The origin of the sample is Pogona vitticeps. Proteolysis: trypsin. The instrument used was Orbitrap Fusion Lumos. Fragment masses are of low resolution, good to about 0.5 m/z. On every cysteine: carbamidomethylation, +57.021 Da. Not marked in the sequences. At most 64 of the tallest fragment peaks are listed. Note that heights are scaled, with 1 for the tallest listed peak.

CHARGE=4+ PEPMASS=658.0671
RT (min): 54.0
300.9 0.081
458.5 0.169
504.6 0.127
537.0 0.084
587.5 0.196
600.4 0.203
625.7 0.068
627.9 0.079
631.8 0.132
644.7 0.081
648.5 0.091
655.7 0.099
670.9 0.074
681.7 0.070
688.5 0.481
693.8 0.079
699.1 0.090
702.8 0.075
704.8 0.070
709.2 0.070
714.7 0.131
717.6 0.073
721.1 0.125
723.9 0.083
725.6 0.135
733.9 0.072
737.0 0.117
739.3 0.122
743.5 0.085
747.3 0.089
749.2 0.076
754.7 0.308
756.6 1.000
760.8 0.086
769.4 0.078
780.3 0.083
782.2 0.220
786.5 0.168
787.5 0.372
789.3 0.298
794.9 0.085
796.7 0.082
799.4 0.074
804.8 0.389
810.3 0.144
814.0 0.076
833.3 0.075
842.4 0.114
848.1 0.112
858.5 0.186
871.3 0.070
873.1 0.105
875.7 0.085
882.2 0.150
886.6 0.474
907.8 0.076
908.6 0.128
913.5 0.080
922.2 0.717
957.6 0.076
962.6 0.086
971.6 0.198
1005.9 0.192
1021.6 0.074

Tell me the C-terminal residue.
Arginine (R)

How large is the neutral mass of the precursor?
2628.239 Da = 4 × (m/z − 1.00728).

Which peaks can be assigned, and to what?
458.5 y4+, 587.5 y5+ +E, 688.5 y6+ +T, 787.5 y7+ +V, 858.5 y8+ +A, 1021.6 y9+ +Y, 754.7 y13++, 882.2 y16++ +PSA, 699.1 b11++, 756.6 b12++ +D, 804.8 b13++ +P, 886.6 b14++ +Y, 922.2 b15++ +A, 971.6 b16++ +V, 962.6 b16-H2O++

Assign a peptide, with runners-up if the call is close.
YFEDRRPSANCDPYAVTEALVR
Estimated probability: 99%

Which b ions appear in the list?
b11, b12, b13, b14, b15 and b16.